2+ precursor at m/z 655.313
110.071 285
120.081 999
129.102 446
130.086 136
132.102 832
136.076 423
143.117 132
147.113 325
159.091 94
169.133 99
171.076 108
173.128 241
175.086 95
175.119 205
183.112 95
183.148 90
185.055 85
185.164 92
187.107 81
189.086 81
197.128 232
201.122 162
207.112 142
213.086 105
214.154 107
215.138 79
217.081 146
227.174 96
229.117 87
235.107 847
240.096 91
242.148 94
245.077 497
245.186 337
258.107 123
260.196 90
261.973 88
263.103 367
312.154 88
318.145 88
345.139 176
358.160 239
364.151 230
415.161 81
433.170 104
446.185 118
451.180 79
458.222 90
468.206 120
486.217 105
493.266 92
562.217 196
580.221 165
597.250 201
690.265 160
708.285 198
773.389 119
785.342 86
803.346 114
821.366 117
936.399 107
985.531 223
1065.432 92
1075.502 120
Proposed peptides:
1. DFTSEQIDEIL, 99%
Share of listed intensity explained: 60% | Bonds covered: 9 of 10 | Source protein: Sodium/potassium-transporting ATPase subunit alpha (ATP1A3, F1MR06) | Protein positions: 676-686 | Species: Bos taurus | Precursor neutral mass: 1308.611 Da
Fragment ions:
| m/z | ion |
|---|---|
| 132.102 | y1 |
| 245.186 | y2 |
| 263.103 | b2 |
| 364.151 | b3 |
| 451.180 | b4 |
| 580.221 | b5 |
| 708.285 | b6 |
| 821.366 | b7 |
| 936.399 | b8 |
| 1065.432 | b9 |
| 227.174 | y2-H2O |
| 433.170 | b4-H2O |
| 562.217 | b5-H2O |
| 690.265 | b6-H2O |
| 803.346 | b7-H2O |
| 235.107 | a2 |
| 171.076 | int TS-H2O |
| 189.086 | int TS |
| 201.122 | int ID-CO |
| 214.154 | int QI-CO |
| 217.081 | int SE |
| 229.117 | int ID |
| 240.096 | int EQ-H2O |
| 242.148 | int QI |
| 245.077 | int DE |
| 258.107 | int EQ |
| 345.139 | int SEQ |
| 358.160 | int IDE |
| 446.185 | int TSEQ |
| 458.222 | int SEQI |
| 486.217 | int EQID |
| 120.081 | imm. F |

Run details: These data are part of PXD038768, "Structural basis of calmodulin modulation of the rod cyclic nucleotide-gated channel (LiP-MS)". This one is from Bos taurus. Experimental condition: material: rod outer segment membranes. Protease used: trypsin. Precursors were fragmented using HCD; instrument: Orbitrap Exploris 480.